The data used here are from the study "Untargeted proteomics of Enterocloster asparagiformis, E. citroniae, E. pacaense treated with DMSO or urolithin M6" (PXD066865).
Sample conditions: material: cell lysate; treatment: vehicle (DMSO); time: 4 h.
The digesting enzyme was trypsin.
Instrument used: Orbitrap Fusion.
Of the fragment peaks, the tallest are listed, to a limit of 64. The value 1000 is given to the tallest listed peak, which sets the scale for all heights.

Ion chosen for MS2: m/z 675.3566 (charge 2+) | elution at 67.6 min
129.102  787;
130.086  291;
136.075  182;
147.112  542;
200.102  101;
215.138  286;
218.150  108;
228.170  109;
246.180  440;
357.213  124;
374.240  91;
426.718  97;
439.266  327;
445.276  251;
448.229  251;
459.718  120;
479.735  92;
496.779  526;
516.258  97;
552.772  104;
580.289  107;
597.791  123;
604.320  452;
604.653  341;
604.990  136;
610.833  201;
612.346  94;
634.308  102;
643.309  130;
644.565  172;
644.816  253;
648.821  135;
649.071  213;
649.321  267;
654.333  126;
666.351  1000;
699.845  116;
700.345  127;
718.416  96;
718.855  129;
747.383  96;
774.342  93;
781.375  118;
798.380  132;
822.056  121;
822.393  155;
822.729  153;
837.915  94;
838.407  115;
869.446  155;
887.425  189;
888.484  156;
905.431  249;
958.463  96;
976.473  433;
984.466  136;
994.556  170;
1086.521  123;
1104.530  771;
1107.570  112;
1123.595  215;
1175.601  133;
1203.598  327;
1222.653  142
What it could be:
1. EIDDRYIAQVK: high, 99%
PTMs: none
Chemical formula: C59H96N16O20
Monoisotopic mass: 1348.6987 Da
Error: -0.0 ppm
Share of listed intensity explained: 58%
Species: Enterocloster hominis
Residues the ladder does not order: R5-I7
Peak labels:
- 129.102: y1-H2O
- 130.086: y1-NH3
- 136.075: immonium Y
- 147.112: y1
- 200.102: internal AQ
- 215.138: a2
- 228.170: y2-H2O
- 246.180: y2
- 357.213: y3-NH3
- 374.240: y3
- 439.266: y7^2+
- 445.276: y4
- 479.735: b8-H2O^2+
- 496.779: y8^2+
- 552.772: b9^2+
- 610.833: y10^2+
- 666.351: parent-H2O^2+
- 774.342: b6-H2O
- 887.425: b7-H2O
- 905.431: b7
- 958.463: b8-H2O
- 976.473: b8
- 1086.521: b9-H2O
- 1104.530: b9
- 1107.570: y9
- 1175.601: a10
- 1203.598: b10